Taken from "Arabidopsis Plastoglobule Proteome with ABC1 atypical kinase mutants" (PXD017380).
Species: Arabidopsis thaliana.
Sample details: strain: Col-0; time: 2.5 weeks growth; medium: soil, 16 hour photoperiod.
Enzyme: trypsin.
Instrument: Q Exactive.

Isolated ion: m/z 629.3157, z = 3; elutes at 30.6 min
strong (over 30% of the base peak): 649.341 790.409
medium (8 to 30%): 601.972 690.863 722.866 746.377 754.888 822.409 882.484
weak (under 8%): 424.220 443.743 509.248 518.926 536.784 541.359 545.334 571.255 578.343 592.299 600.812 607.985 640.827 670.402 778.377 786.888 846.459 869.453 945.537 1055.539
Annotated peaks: 541.359 [y4], 670.402 [y5 +E], 443.743 [y7 2+ +SE], 536.784 [y8 2+ +W], 600.812 [y9 2+ +Q], 649.341 [y10 2+ +P], 722.866 [y11 2+ +M[Oxidation]], 786.888 [y12 2+ +Q], 822.409 [y13 2+ +A], 869.453 [y7-NH3], 1055.539 [y8-NH3], 592.299 [y9-NH3 2+], 640.827 [y10-NH3 2+], 690.863 [y11-CH4SO 2+], 754.888 [y12-CH4SO 2+], 778.377 [y12-NH3 2+], 790.409 [y13-CH4SO 2+], 424.220 [b4-H2O], 571.255 [b5-H2O], 607.985 [precursor-CH4SO 3+]
Rank 1: ELAQM[Oxidation]PQWSEERPLR
Confidence: 99%
PTMs: oxidation on M5
Elemental formula: C81H128N24O26S
Calculated monoisotopic mass: 1884.9152 Da
Precursor error: +5.3 ppm
Intensity explained: 81%
Backbone bonds with an ion: 9 of 14
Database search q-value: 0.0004
Order not shown by the fragments: E1-L2, S9-E10, R12-R15